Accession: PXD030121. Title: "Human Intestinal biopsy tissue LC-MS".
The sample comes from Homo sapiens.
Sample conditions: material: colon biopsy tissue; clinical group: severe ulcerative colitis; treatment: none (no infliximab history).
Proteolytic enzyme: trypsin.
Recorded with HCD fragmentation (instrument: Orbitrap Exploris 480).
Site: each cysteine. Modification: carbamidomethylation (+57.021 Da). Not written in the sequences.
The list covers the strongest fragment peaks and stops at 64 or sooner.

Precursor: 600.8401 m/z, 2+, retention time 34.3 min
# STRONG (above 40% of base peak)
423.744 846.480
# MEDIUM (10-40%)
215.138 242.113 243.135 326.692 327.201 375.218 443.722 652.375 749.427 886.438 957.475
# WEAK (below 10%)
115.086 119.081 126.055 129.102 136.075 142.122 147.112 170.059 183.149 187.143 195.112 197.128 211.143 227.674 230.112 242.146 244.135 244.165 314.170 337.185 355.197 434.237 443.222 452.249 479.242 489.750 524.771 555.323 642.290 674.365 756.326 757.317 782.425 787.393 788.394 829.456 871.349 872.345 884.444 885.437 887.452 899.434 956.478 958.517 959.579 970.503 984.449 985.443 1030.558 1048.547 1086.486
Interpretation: SGPLPPPPPVSR
Match confidence: very likely, 90%
Molecular formula: C55H89N15O15
From protein: WAS/WASL-interacting protein family member 1 (WIPF1, O43516)
Position in protein: 376-387
Order not shown by the fragments: S1-P3, P8-R12
Interpreted peaks:
846.48 → y8
423.74 → y8++
242.11 → b3
749.43 → y7
327.20 → a4
375.22 → y7++
652.38 → y6
326.69 → y6++
355.20 → b4
183.15 → int PL-CO
452.25 → b5
195.11 → int PP
829.46 → y8-NH3
555.32 → y5
197.13 → int PV
434.24 → b5-H2O
211.14 → int PL
337.19 → b4-H2O